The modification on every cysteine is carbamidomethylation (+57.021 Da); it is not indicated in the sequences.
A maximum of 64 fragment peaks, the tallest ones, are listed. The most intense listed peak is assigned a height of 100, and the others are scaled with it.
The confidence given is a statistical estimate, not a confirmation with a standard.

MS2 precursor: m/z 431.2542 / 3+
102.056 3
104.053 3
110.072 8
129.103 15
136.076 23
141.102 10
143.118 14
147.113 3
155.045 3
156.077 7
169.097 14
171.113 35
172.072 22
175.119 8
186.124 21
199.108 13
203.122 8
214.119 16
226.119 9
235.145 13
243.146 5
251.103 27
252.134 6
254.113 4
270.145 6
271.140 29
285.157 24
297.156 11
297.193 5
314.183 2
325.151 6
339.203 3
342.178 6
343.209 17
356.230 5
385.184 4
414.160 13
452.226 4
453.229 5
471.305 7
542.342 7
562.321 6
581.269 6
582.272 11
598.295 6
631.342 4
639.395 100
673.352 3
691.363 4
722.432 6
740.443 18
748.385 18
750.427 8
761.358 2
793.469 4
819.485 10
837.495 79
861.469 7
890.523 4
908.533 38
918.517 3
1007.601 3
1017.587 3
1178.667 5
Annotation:
639.395 → y6+
837.495 → y8+
908.533 → y9+
171.113 → b2+
271.140 → internal-GNV
285.157 → b3+
172.072 → internal-GN
186.124 → internal-NV-CO
740.443 → y7+
343.209 → y3+
214.119 → internal-NV
169.097 → internal-AP
143.118 → a2+
199.108 → internal-PT
141.102 → internal-AP-CO
819.485 → y8-H2O+
175.119 → y1+
542.342 → y5+
471.305 → y4+
270.145 → internal-APT
342.178 → internal-GNVA
252.134 → internal-APT-H2O
722.432 → y7-H2O+
297.193 → internal-PAK
1178.667 → y12+
890.523 → y9-H2O+
1007.601 → y10+
Proposed peptides: {"LGNVAPTPAKPAR": 0.99}
PTMs: none; Formula: C57H98N18O16; Calculated monoisotopic mass: 1290.7408 Da; Backbone bonds with an ion: 11 of 12; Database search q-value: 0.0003; Source protein: Treacle protein (Tcof1, O08784); Position in protein: 242-254; Neutral mass: 1290.741 Da; Order not fixed by the main ion series: P11-A12

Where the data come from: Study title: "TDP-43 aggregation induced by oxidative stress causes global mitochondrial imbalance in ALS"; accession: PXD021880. The specimen is from Mus musculus. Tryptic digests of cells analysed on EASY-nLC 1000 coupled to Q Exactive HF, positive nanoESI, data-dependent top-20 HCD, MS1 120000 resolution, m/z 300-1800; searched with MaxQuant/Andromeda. The protein sample was treated with trypsin for digestion. The peptides were measured on Q Exactive HF. Charge deconvolution was applied to those fragments whose charge was readable.